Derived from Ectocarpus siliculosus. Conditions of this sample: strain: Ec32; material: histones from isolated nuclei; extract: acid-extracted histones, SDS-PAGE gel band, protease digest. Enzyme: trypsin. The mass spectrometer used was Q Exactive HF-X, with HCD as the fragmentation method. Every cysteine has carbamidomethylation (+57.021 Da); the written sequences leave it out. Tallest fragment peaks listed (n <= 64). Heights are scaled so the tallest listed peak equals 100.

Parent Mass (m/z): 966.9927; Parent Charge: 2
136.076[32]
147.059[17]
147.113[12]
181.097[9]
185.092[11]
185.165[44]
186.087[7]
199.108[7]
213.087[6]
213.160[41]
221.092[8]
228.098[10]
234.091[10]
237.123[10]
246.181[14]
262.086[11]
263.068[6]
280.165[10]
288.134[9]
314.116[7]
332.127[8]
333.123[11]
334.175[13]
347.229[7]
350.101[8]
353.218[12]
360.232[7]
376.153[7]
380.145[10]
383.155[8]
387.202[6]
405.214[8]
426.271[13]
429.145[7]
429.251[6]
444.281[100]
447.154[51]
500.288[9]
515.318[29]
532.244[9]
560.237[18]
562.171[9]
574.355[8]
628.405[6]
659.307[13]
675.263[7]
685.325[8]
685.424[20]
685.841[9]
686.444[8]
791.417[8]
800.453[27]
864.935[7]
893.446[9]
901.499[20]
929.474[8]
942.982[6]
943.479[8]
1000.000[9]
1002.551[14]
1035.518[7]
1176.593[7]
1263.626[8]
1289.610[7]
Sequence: GYLAASSASAYSMVSLVQK (confidence 85%)
Elemental formula: C85H137N21O28S
Calculated monoisotopic mass: 1931.9663 Da
Precursor mass error: +2.4 ppm
Share of listed intensity explained: 11%
Bond coverage: 5 of 18
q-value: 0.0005
Organism: Ectocarpus siliculosus
Neutral mass: 1931.971 Da
Stretches of unproven order: G1-Y2, A5-V14, S15-Q18
Fragment assignments:
| m/z | ion |
|---|---|
| 136.076 | Y immonium |
| 147.113 | y1+ |
| 221.092 | b2+ |
| 334.175 | b3+ |
| 387.202 | b4-H2O+ |
| 405.214 | b4+ |
| 574.355 | y5+ |
| 929.474 | y18-H2O++ |